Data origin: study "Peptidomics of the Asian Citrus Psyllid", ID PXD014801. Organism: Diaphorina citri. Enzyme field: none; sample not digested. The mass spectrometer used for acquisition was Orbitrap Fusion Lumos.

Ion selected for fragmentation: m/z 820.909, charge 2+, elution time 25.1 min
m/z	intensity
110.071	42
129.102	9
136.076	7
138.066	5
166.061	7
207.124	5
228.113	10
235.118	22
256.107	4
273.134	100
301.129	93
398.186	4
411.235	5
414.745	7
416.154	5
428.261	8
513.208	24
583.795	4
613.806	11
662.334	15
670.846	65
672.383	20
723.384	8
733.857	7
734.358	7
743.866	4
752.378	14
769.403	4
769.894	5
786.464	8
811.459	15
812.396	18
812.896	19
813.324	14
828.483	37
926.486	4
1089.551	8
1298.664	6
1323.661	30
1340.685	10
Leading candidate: HYPHYDRPFPRVG
Estimated confidence: 99%
Chemical formula: C77H105N23O18
Theoretical neutral mass: 1639.8008 Da
Matched intensity: 90%
Cleavages seen: 7 of 12
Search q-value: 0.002
Taxon: Diaphorina citri
Stretches of unproven order: H4-D6, P8-F9, P10-R11, V12-G13
What each peak is: y4 428.26 | y6 +PF 672.38 | y7 +R 828.48 | y7^2 414.75 | y11 1340.69 | y11^2 670.85 | y12^2 +Y 752.38 | b2 +HY 301.13 | b3 +P 398.19 | b6 +HYD 813.32 | b11^2 733.86 | y4-NH3 411.24 | y7-NH3 811.46 | y8-NH3 926.49 | y9-NH3 1089.55 | y10-NH3^2 613.81 | y11-NH3 1323.66 | y11-NH3^2 662.33 | y12-NH3^2 743.87 | a2 273.13 | prec-NH3^2 812.40 | int(PH-CO) 207.12 | int(PH) 235.12 | int(HYD) 416.15 | int(PHYD) 513.21 | Imm-H 110.07 | Imm-Y 136.08 | b11^2 iso1 734.36 | prec-NH3^2 iso1 812.90